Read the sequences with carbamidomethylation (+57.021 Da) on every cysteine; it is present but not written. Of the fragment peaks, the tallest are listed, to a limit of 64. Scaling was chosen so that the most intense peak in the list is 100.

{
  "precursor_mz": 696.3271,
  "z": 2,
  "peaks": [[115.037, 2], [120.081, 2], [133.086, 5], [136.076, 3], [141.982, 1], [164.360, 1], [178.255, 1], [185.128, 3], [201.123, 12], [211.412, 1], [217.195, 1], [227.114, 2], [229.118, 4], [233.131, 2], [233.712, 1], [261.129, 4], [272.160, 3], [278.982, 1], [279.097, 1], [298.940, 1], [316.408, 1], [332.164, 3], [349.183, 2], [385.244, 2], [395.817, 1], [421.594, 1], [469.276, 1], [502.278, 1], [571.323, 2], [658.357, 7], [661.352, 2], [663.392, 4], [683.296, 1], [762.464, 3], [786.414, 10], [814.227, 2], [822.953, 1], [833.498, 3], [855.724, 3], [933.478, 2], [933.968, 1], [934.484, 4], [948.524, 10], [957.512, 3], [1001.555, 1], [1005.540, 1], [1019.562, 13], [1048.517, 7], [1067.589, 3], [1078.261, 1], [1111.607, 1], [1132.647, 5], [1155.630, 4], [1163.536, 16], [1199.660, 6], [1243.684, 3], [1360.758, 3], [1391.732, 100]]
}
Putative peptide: DLDDFQSWLSR[+10.0083] [near certain, 99%]
Formula: C55[13C]6H88N12[15N]4O21; Precursor mass error: +0.3 ppm; Share of listed intensity explained: 24%; Cleavages seen: 9 of 10; Source protein: Spectrin beta chain, non-erythrocytic 1 (SPTBN1, Q01082); Species: Homo sapiens; Order taken from the database: D1-L2
Annotated peaks:
1163.536,y9
201.123,a2
786.414,y6
658.357,y5
1048.517,y8
229.118,b2
185.128,y1
272.160,y2
571.323,y4
385.244,y3
933.478,y7
120.081,Imm-F

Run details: The sample was taken from Homo sapiens. Sample conditions: strain: Jurkat T cells with heavy-labelled Raji B cells; material: PD-1-OST affinity-purified complexes from cell lysate; extract: Strep-Tactin affinity purification. Cleavage enzyme: trypsin. Analysis was carried out on Orbitrap Fusion Lumos. Fragment peaks have been charge-reduced to 1+ wherever their charge could be determined.